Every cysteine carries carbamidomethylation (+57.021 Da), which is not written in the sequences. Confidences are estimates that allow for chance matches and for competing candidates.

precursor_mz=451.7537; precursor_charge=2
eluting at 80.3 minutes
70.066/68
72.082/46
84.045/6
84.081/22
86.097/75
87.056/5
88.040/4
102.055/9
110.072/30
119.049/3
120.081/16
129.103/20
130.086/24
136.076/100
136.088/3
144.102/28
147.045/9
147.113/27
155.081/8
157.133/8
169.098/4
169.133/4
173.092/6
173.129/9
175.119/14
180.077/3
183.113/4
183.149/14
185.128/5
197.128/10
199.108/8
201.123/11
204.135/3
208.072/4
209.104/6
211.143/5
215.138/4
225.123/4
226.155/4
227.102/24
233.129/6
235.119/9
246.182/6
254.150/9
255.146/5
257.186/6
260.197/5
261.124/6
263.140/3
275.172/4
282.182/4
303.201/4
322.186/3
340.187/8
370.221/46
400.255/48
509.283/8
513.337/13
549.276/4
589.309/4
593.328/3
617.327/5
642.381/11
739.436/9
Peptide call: YPEIPGVK (prob. 99%)
Elemental formula: C43H67N9O12
Theoretical neutral mass: 901.4909 Da
Precursor error: +2.1 ppm
Backbone bonds with an ion: 7 of 7
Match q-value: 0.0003
From protein: Thioredoxin reductase 1 (trxr-1, Q17745)
Position in protein: 328-335
Observed mass: 901.493 Da
Annotation: 70.066 P immonium, 72.082 V immonium, 84.045 E-H2O immonium, 84.081 K-NH3 immonium, 86.097 L/I immonium, 102.055 E immonium, 129.103 y(1)-H2O, 130.086 y(1)-NH3, 136.076 Y immonium, 147.113 y(1), 155.081 int PG, 183.149 int IP-CO, 199.108 int PE-CO, 211.143 int IP, 227.102 int PE, 233.129 a(2), 246.182 y(2), 254.150 int PGV, 261.124 b(2), 303.201 y(3), 340.187 int PEI, 370.221 y(7)^2+, 400.255 y(4), 513.337 y(5), 593.328 int PEIPGV, 642.381 y(6), 739.436 y(7)

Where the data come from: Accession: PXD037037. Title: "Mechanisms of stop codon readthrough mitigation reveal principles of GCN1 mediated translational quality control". The study covers Caenorhabditis elegans and Homo sapiens. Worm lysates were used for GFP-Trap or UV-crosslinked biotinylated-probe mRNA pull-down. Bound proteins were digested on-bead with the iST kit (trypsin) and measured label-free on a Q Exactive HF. Protein cleavage by trypsin. Acquisition details: instrument Q Exactive HF, fragmentation HCD.